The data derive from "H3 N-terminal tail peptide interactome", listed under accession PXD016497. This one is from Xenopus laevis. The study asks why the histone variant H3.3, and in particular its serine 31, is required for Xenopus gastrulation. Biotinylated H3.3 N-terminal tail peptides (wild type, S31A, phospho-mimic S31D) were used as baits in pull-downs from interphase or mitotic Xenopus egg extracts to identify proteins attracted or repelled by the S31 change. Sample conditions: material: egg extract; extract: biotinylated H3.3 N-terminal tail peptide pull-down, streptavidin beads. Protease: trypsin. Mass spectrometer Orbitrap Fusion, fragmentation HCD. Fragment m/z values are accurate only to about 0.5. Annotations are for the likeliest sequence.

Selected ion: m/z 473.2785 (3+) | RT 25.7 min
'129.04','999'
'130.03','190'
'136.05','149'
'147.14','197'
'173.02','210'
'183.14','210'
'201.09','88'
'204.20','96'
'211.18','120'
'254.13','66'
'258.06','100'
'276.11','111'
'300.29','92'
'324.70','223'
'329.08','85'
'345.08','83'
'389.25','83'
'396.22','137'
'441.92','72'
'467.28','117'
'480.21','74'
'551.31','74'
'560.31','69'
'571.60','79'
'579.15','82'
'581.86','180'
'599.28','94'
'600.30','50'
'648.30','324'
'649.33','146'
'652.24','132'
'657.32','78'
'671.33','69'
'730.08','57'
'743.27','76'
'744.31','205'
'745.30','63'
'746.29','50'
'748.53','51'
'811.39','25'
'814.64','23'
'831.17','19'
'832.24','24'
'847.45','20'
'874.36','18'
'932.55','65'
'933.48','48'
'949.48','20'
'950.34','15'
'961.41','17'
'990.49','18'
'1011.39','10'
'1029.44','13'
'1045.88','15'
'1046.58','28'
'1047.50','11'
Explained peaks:
mz,ion
147.14,y1+
204.20,y2+
480.21,y4+
551.31,y5+
648.30,y6+
324.70,y6++
932.55,y9+
276.11,b2+
671.33,b6+
129.04,y1-H2O+
258.06,b2-H2O+
345.08,a3+
599.28,b11-H2O++ or b11-NH3++
649.33,y6+ M+1
933.48,y9+ M+1
Peptide call: KFPLGKVPAFEGK
Certainty: 0.99
Modified residues: none
Chemical formula: C69H108N16O16
Error: +0.5 ppm
Intensity explained: 47%
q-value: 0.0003
Order not fixed by the main ion series: K1-F2, P3-L4, G5-K6, F10-E11